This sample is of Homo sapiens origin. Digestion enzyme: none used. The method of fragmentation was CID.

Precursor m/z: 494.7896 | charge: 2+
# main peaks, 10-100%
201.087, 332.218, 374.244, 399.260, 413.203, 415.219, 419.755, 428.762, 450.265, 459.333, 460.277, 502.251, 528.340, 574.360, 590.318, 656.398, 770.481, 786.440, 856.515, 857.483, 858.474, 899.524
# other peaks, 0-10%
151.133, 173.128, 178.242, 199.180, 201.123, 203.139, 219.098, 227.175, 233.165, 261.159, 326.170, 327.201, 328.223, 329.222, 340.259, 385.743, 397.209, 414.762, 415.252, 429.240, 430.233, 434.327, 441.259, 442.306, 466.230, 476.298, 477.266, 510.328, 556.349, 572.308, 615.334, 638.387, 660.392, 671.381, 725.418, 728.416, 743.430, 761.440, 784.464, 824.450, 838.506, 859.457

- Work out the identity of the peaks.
  internal LS-CO = 173.13, internal LL-CO = 199.18, y2-H2O = 201.09, internal LS = 201.12, y2 = 219.10, internal LL = 227.18, a2 = 233.17, b2 = 261.16, internal PVE = 326.17, internal LLL = 340.26, b3 = 374.24, y4-H2O = 397.21, internal SPVE = 413.20, y4 = 415.22, y5 = 502.25, b5-H2O = 556.35, b5 = 574.36, y6 = 615.33, y7 = 728.42, b7 = 770.48, b8 = 899.52

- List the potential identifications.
  - FLLLSPVEA [0.99]

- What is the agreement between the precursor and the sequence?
  Error in ppm: +0.6 (calculated m/z 494.7893).

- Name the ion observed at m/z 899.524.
  Assignment for m/z 899.524: b8, i.e. the first 8 residues (FLLLSPVE), charge 1+.

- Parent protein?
  Small integral membrane protein 24 (SMIM24, O75264), residues 12 to 20.

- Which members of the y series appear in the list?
  y2, y4, y5, y6 and y7.